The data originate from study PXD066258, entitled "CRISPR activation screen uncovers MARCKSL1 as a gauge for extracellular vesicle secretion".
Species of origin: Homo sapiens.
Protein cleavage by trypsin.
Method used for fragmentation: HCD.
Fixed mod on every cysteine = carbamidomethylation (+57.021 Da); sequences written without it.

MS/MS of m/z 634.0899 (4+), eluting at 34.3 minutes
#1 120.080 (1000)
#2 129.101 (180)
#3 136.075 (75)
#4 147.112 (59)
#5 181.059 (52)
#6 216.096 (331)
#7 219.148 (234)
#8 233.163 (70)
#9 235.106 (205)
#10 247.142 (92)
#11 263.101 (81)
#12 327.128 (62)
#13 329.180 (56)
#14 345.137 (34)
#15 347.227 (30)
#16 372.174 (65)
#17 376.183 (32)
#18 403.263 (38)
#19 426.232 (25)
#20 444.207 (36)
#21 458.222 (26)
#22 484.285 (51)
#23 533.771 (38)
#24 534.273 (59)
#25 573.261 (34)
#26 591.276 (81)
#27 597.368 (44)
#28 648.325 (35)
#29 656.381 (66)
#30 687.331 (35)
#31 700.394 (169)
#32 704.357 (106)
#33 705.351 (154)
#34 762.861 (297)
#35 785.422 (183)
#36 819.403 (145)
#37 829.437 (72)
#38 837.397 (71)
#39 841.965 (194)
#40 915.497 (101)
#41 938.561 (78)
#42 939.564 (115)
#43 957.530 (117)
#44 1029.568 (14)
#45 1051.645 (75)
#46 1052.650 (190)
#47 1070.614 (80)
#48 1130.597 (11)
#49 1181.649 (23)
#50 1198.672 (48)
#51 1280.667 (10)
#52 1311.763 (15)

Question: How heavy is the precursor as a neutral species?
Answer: The neutral mass is 2532.330 Da, from (m/z − 1.00728) × 4.

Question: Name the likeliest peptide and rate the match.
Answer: FVETNLFLEEIQIKEPAEKQK, probability 99%

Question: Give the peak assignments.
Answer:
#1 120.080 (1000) imm(F)
#2 129.101 (180) y(1)-H2O
#3 136.075 (75) ?
#4 147.112 (59) y(1)
#5 181.059 (52) ?
#6 216.096 (331) int. TN
#7 219.148 (234) a(2)
#8 233.163 (70) ?
#9 235.106 (205) ?
#10 247.142 (92) b(2)
#11 263.101 (81) ?
#12 327.128 (62) int. ETN-H2O
#13 329.180 (56) int. TNL
#14 345.137 (34) int. ETN
#15 347.227 (30) ?
#16 372.174 (65) int. LEE
#17 376.183 (32) b(3)
#18 403.263 (38) y(3)
#19 426.232 (25) int. KEPA
#20 444.207 (36) int. VETN
#21 458.222 (26) int. ETNL
#22 484.285 (51) ?
#23 533.771 (38) ?
#24 534.273 (59) ?
#25 573.261 (34) b(5)-H2O
#26 591.276 (81) b(5)
#27 597.368 (44) ?
#28 648.325 (35) ?
#29 656.381 (66) y(11)++
#30 687.331 (35) b(6)-NH3
#31 700.394 (169) y(6)
#32 704.357 (106) b(6)
#33 705.351 (154) ?
#34 762.861 (297) ?
#35 785.422 (183) y(13)++
#36 819.403 (145) ?
#37 829.437 (72) y(7)
#38 837.397 (71) ?
#39 841.965 (194) y(14)++
#40 915.497 (101) y(15)++
#41 938.561 (78) ?
#42 939.564 (115) ?
#43 957.530 (117) y(8)
#44 1029.568 (14) ?
#45 1051.645 (75) ?
#46 1052.650 (190) ?
#47 1070.614 (80) y(9)
#48 1130.597 (11) ?
#49 1181.649 (23) y(10)-NH3
#50 1198.672 (48) y(10)
#51 1280.667 (10) ?
#52 1311.763 (15) y(11)